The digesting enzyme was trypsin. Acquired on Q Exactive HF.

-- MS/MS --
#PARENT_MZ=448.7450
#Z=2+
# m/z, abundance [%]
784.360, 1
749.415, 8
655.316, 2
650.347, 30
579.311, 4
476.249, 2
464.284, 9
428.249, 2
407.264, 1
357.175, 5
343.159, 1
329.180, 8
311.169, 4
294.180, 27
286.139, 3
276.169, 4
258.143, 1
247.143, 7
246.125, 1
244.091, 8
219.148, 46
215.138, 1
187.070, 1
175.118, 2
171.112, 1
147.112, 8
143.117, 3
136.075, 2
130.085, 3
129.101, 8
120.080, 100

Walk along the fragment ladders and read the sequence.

Precursor: m/z 448.7450; charge: 2+; neutral mass: 895.475 Da.

The y-ion series, read from the C-terminus, with a start of 19.018 (water plus a proton):
y1 147.112: +128.094 = K
y2 294.180: +147.068 = F
y3 407.264: +113.084 = L/I
y4 464.284: +57.020 = G
y5 579.311: +115.027 = D
y6 650.347: +71.036 = A
y7 749.415: +99.068 = V
From the end of the y ladder to the whole peptide (MH+): 147.07 = F

With a calculated mass of 895.480 Da, FVADGIFK is the matched peptide. Note that the steps do not separate L from I.

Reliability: 0.90
Fragment assignments: 147.112 [y1]; 294.180 [y2]; 407.264 [y3]; 464.284 [y4]; 579.311 [y5]; 650.347 [y6]; 749.415 [y7]; 247.143 [b2]; 129.101 [y1-H2O]; 130.085 [y1-NH3]; 276.169 [y2-H2O]; 219.148 [a2]; 143.117 [int. VA-CO]; 171.112 [int. VA]; 187.070 [int. AD]; 244.091 [int. ADG]; 286.139 [int. VAD]; 343.159 [int. VADG]; 357.175 [int. ADGI]; 120.080 [imm(F)]